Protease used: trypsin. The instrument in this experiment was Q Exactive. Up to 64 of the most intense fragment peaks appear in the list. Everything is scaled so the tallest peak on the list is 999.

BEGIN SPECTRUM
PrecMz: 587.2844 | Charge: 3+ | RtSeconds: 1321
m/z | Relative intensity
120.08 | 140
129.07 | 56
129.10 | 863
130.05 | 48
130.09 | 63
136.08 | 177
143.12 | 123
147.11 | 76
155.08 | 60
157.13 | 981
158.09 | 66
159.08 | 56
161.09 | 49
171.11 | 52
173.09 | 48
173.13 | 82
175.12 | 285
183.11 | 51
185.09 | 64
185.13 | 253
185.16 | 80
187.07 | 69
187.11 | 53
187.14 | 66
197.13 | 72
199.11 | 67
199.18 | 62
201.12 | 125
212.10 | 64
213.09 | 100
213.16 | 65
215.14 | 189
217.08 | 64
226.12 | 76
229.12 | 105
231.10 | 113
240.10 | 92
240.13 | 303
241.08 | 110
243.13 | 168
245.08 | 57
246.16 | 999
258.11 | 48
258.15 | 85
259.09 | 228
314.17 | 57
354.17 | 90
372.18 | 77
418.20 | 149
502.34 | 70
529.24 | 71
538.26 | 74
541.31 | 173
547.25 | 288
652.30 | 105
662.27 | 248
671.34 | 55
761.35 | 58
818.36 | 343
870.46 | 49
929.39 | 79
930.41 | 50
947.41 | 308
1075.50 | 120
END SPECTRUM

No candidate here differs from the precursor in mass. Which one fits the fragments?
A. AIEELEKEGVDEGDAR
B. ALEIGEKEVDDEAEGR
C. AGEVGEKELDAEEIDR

AIEELEKEGVDEGDAR, candidate A.

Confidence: very high
Fragment annotation: {"157.13": "a2", "158.09": "y1-NH3", "159.08": "EG-CO internal", "175.12": "y1", "185.13": "b2", "187.07": "EG internal", "215.14": "IE-CO internal", "217.08": "DE-CO internal", "231.10": "EE-CO internal", "240.13": "EK-H2O internal", "241.08": "EE-H2O internal", "243.13": "IE internal", "245.08": "DE internal", "246.16": "y2", "258.15": "EK internal", "259.09": "EE internal", "314.17": "b3", "354.17": "IEE-H2O internal", "372.18": "IEE internal", "418.20": "y4", "529.24": "y5-H2O", "538.26": "y10^2", "547.25": "y5", "662.27": "y6", "761.35": "y7", "818.36": "y8", "929.39": "y9-H2O", "947.41": "y9", "1075.50": "y10"}